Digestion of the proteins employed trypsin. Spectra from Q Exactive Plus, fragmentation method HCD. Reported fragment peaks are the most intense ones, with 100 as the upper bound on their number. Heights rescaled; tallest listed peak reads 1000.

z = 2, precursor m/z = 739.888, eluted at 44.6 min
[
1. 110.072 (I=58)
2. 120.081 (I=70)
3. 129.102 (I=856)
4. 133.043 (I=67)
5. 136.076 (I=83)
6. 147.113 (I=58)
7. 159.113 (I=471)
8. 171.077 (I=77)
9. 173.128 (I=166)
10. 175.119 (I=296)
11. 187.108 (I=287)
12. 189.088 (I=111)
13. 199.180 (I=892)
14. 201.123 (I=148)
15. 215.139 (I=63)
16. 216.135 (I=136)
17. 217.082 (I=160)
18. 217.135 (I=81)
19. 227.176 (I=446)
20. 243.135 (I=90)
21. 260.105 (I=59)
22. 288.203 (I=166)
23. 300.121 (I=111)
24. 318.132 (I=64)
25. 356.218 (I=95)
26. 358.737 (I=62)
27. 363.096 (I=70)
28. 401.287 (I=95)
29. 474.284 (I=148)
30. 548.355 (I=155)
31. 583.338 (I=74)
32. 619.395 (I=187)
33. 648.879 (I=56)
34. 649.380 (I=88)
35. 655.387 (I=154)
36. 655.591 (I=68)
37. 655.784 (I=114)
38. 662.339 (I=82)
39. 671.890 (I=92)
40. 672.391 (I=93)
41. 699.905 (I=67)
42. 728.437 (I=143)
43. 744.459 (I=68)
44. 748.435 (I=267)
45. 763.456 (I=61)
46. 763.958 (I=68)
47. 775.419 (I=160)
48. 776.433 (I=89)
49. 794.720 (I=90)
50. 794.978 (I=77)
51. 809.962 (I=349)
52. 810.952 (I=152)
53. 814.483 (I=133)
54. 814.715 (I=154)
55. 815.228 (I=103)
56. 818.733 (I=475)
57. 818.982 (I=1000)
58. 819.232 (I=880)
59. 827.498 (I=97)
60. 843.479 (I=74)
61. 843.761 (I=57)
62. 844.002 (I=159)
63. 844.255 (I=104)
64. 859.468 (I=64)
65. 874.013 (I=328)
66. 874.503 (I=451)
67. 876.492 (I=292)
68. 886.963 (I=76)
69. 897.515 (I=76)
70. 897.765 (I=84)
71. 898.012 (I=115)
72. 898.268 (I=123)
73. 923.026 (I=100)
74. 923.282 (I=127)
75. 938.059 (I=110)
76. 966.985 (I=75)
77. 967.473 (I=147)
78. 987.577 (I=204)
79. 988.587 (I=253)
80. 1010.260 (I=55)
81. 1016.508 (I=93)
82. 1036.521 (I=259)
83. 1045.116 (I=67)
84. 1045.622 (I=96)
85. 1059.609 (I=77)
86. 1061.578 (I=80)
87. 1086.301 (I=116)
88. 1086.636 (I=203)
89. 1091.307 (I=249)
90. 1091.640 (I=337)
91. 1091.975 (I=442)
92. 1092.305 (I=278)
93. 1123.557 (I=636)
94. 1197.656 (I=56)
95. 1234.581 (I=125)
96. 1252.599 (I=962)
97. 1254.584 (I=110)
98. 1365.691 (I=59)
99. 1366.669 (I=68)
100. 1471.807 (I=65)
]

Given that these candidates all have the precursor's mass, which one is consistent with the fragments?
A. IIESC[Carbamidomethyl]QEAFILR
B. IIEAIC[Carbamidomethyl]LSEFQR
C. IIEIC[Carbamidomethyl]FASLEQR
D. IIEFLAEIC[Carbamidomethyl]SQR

Best fit: A
Matched fragment ions of the b and y series: 13 for A, 6 for B, 6 for C and 6 for D.

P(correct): 99%
Assignments: 120.081 is immonium F | 133.043 is immonium C(cam) | 175.119 is y1 | 199.180 is a2 | 227.176 is b2 | 288.203 is y2 | 356.218 is b3 | 401.287 is y3 | 548.355 is y4 | 619.395 is y5 | 748.435 is y6 | 859.468 is y7-NH3 | 876.492 is y7 | 1036.521 is y8 | 1123.557 is y9 | 1234.581 is y10-H2O | 1252.599 is y10 | 1365.691 is y11